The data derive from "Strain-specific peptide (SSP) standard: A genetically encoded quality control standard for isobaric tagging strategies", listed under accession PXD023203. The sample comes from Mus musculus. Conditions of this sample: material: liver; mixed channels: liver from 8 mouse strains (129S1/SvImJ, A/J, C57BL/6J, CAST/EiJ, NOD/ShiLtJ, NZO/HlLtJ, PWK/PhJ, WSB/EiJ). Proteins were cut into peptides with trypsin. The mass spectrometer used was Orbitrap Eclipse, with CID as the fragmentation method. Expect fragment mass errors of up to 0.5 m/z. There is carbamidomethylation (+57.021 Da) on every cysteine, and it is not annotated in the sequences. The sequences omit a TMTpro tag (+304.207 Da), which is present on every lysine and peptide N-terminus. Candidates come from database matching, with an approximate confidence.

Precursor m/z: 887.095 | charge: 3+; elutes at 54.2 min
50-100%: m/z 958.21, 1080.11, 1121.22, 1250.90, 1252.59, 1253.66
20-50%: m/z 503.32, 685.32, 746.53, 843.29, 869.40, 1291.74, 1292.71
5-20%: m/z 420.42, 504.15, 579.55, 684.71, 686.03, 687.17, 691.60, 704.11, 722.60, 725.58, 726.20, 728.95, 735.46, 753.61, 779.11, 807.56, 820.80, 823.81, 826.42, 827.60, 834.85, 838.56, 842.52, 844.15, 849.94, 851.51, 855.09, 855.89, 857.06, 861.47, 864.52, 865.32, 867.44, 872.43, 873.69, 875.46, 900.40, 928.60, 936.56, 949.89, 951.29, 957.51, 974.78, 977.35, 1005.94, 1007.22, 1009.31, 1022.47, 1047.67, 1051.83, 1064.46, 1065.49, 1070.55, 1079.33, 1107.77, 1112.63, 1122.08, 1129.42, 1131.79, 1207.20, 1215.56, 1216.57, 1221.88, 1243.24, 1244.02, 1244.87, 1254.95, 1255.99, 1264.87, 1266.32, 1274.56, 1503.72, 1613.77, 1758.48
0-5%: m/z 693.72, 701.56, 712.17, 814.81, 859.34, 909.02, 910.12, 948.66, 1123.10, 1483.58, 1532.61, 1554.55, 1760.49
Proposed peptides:
1) N[Deamidated]NYATMRPDSTEIDQDTINR (prob. 0.70)
2) NN[Deamidated]YATMRPDSTEIDQDTINR (prob. 0.30)
These differ only in where the modification sits.
Interpreted peaks for the first candidate: b9++ 685.32, y4+ 503.32, y11+ 1291.74, y6+ 746.53, b5+ 869.40, b12++ or y7-H2O+ 843.29, b19++ 1243.24, b16++ 1079.33, y7+ 861.47, b1+ 420.42, y13+ 1503.72, b5-H2O+ 851.51, b11++ 779.11, y4+ isotope 504.15